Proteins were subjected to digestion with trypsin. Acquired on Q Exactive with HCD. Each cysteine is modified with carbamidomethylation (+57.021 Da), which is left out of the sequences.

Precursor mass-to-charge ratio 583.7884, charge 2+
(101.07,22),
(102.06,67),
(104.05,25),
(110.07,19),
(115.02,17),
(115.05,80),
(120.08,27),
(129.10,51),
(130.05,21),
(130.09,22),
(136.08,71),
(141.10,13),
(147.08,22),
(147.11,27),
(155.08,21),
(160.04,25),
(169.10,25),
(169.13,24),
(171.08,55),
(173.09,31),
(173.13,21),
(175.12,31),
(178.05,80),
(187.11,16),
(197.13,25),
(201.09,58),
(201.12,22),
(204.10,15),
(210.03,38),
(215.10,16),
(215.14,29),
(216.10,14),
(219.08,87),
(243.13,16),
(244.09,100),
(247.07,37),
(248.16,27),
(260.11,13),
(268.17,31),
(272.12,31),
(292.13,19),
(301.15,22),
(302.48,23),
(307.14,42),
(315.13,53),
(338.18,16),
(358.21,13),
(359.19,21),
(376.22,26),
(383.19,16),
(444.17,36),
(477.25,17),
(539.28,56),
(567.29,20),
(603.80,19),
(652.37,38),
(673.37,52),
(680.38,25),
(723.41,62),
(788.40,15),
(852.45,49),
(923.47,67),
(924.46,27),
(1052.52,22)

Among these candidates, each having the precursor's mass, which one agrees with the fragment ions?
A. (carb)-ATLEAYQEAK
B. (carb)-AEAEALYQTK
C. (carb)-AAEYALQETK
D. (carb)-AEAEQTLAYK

The peptide is (carb)-AEAEALYQTK (B).

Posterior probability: 90%
Labelled peaks: 101.07: imm Q, 102.06: imm E, 115.05: b1, 129.10: y1-H2O, 130.09: y1-NH3, 136.08: imm Y, 147.11: y1, 216.10: a2, 244.09: b2, 248.16: y2, 272.12: int AEA, 315.13: b3, 358.21: y3-H2O, 359.19: y3-NH3, 376.22: y3, 444.17: b4, 539.28: y4, 652.37: y5, 723.41: y6, 852.45: y7, 1052.52: y9